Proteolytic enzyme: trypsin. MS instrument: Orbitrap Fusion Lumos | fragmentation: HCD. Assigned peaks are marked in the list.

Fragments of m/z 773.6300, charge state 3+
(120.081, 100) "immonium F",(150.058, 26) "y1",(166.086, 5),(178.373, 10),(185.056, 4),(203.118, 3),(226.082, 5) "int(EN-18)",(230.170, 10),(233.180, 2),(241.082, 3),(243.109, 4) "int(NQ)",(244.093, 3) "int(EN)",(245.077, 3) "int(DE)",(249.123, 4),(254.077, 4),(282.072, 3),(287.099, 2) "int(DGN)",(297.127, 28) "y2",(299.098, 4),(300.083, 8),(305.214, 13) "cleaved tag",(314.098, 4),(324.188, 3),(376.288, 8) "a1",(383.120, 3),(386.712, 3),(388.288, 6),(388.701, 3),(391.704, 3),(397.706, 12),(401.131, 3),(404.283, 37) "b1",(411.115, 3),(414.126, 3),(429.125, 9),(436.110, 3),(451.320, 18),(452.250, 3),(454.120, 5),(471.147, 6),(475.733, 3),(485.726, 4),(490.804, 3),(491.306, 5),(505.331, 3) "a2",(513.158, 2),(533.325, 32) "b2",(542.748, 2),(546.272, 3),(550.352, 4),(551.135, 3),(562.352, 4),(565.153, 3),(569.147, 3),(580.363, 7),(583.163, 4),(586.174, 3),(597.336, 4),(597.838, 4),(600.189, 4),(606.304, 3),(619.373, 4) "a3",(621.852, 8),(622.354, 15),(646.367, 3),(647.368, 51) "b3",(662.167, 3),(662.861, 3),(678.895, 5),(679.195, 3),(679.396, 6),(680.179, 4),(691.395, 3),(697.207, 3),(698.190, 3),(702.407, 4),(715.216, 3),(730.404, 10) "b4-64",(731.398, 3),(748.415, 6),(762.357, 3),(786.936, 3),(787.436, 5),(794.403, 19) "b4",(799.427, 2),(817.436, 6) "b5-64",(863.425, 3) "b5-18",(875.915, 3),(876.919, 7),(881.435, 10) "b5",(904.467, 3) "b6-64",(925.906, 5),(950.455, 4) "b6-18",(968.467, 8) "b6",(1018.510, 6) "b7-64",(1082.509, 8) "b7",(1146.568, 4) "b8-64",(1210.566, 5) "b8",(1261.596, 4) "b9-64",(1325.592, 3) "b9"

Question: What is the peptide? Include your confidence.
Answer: (tmtpro)-VENM(ox)SSNQDGNDS(ph)DEFM
Estimated probability: 99%